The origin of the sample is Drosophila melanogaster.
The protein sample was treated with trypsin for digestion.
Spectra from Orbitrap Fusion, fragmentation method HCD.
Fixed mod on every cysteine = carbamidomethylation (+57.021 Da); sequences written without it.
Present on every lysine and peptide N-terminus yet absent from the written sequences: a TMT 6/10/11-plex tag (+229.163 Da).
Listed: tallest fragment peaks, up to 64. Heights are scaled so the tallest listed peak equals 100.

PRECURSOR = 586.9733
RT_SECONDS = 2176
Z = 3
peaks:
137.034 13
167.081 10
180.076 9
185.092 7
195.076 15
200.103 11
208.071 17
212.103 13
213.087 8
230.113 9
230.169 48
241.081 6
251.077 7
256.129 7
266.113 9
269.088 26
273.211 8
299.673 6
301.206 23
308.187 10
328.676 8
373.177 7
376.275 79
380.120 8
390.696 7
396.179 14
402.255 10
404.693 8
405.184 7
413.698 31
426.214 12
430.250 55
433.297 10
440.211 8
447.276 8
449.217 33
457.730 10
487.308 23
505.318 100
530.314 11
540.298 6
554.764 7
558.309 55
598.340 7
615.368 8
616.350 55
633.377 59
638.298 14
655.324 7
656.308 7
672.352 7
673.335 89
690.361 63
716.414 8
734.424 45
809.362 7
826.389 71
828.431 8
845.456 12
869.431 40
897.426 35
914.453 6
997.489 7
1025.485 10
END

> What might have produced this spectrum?
AEQDH(ox)AQTQEK
Probability: 0.90

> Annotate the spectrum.
376.275 → y1 +K
505.318 → y2 +E
633.377 → y3 +Q
734.424 → y4 +T
301.206 → b1 +A
430.250 → b2 +E
558.309 → b3 +Q
673.335 → b4 +D
826.389 → b5 +H(ox)
413.698 → b5 2+
897.426 → b6 +A
449.217 → b6 2+
1025.485 → b7 +Q
487.308 → y2-H2O
615.368 → y3-H2O
616.350 → y3-NH3
308.187 → y3-H2O 2+
716.414 → y4-H2O
845.456 → y5-NH3
540.298 → b3-H2O
655.324 → b4-H2O
656.308 → b4-NH3
809.362 → b5-NH3
404.693 → b5-H2O 2+
405.184 → b5-NH3 2+
440.211 → b6-H2O 2+
554.764 → b8-H2O 2+
273.211 → a1
402.255 → a2
530.314 → a3
869.431 → a6
997.489 → a7
200.103 → internal-AQ
212.103 → internal-QT-H2O
230.113 → internal-QT
269.088 → internal-DH(ox)
230.169 → whole tag

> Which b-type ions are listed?
b1, b2, b3, b4, b5, b6 and b7.

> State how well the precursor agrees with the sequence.
The calculated m/z is 586.9723, so the error is +1.8 ppm.

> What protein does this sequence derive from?
Myosin heavy chain, muscle (Mhc, P05661), residues 1770 to 1780 (other genes whose proteins hold it: 1).

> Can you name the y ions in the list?
y1, y2, y3 and y4.